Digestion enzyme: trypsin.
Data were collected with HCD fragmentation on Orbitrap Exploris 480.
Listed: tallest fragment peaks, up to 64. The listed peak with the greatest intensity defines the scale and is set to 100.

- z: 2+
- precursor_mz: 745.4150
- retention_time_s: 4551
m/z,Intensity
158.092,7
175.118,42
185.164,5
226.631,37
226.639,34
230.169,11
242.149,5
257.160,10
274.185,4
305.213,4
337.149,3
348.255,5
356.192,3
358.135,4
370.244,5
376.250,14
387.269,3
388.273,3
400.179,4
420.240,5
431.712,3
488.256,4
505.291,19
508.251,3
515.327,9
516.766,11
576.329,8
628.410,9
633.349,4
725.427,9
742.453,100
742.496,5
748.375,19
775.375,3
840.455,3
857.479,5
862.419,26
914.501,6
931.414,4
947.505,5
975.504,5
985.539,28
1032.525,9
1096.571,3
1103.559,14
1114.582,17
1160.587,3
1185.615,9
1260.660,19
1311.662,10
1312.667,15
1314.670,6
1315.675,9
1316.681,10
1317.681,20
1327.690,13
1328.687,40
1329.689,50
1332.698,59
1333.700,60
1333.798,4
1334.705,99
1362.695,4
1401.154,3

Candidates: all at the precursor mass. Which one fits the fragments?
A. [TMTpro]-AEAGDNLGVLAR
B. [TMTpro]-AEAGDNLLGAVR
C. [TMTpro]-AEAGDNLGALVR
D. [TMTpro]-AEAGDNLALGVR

Answer: C
How many b and y ions match? 16 for A, 16 for B, 19 for C and 16 for D.

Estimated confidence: 99%
Identified fragments: 158.092 = y1-NH3, 175.118 = y1, 242.149 = internal LGA, 257.160 = y2-NH3, 274.185 = y2, 305.213 = cleaved tag, 348.255 = a1, 356.192 = internal NLGA, 358.135 = internal AGDN, 370.244 = y3-NH3, 376.250 = b1, 387.269 = y3, 400.179 = internal GDNL, 420.240 = y8-H2O^2, 505.291 = b2, 515.327 = y5, 576.329 = b3, 628.410 = y6, 633.349 = b4, 725.427 = y7-NH3, 742.453 = y7, 748.375 = b5, 840.455 = y8-NH3, 857.479 = y8, 862.419 = b6, 914.501 = y9, 947.505 = a7, 975.504 = b7, 985.539 = y10, 1032.525 = b8, 1096.571 = y11-H2O, 1103.559 = b9, 1114.582 = y11